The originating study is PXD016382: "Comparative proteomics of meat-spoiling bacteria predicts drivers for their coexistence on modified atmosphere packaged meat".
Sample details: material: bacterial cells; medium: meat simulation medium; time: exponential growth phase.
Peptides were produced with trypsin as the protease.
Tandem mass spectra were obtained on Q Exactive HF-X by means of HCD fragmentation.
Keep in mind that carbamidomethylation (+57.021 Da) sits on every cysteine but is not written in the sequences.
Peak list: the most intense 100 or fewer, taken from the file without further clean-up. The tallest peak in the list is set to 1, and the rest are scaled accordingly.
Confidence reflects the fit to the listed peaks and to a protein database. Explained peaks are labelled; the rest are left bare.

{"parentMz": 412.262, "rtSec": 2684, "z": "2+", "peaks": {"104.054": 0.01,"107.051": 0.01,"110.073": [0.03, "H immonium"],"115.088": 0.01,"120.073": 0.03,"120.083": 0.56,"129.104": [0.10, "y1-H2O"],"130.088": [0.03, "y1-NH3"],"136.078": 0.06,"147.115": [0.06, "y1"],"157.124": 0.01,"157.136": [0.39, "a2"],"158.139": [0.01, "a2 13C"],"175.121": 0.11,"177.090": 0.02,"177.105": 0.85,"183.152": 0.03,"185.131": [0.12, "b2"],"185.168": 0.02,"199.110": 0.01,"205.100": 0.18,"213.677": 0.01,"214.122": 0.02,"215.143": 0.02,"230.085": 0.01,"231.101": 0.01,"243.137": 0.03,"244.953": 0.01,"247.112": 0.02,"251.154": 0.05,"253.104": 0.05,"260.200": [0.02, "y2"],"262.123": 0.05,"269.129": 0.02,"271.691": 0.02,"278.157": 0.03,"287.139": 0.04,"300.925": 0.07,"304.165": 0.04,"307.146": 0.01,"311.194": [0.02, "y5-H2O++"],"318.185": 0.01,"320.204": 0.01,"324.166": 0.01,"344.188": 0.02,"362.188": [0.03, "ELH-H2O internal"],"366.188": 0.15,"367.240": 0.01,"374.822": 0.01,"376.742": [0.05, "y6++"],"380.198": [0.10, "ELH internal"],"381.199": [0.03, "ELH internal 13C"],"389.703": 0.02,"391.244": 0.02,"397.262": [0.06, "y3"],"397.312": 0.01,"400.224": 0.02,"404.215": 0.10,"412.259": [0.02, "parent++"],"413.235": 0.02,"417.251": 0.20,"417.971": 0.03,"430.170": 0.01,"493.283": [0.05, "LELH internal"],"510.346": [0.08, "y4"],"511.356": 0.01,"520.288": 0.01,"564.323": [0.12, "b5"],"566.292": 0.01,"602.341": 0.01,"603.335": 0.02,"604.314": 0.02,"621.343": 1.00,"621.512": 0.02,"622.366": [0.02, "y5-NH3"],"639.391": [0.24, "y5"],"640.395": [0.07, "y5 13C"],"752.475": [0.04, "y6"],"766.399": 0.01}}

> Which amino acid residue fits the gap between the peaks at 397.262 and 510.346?
Gap: 113.084 | Match: leucine or isoleucine (L/I) | Residue mass: 113.084

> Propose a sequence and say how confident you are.
ALELHLK
Match confidence: 99%
Runners-up: nothing close

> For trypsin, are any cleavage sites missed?
Missed sites: 0.

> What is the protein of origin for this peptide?
Lysine--tRNA ligase (lysS, A0A5F0MW90, Carnobacterium divergens), residues 235 to 241 (shared; other genes: 2).